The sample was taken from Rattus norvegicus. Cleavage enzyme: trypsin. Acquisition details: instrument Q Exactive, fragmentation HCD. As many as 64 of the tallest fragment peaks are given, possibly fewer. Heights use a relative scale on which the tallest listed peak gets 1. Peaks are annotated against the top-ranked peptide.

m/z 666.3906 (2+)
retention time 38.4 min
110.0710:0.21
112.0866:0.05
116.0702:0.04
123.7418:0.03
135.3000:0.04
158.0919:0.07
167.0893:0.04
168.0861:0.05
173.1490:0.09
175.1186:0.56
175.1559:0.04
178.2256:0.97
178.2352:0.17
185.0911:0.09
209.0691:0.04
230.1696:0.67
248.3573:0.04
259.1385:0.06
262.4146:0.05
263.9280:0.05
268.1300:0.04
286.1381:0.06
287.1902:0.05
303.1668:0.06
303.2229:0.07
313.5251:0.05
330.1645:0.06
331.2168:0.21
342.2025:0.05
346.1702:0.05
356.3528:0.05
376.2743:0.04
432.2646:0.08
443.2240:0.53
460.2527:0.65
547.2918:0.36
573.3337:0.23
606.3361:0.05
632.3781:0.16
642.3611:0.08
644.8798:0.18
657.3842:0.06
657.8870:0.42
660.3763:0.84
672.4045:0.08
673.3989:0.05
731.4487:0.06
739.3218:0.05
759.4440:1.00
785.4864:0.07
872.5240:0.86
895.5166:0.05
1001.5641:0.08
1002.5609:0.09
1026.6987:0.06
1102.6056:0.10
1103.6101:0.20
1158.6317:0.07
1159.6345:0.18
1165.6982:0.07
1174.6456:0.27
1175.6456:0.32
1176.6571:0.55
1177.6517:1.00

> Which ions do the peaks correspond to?
175.1186 y1 +R | 573.3337 y5 | 672.4045 y6 +V | 785.4864 y7 +L | 1001.5641 y9 +ES | 331.2168 b1 +[TMT6plex]-T | 547.2918 b3 +ES | 660.3763 b4 +L | 759.4440 b5 +V | 872.5240 b6 +I | 158.0919 y1-NH3 | 259.1385 y2-NH3 | 346.1702 y3-NH3 | 443.2240 y4-NH3 | 642.3611 b4-H2O | 303.2229 a1 | 432.2646 a2 | 632.3781 a4 | 731.4487 a5 | 657.3842 precursor-H2O(2+) | 185.0911 int PS | 268.1300 int PST-H2O | 286.1381 int PST | 330.1645 int ESL | 112.0866 imm. R-NH3 | 230.1696 tag ion | 1002.5609 y9 13C

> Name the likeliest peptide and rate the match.
1. [TMT6plex]-TESLVIPSTR, very high

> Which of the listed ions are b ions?
b1, b3, b4, b5 and b6.

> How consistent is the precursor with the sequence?
theoretical_mz=666.3902; error=+0.5 ppm.

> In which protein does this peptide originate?
Phosphofurin acidic cluster sorting protein 2 (Pacs2, D3ZJG4), residues 414 to 423.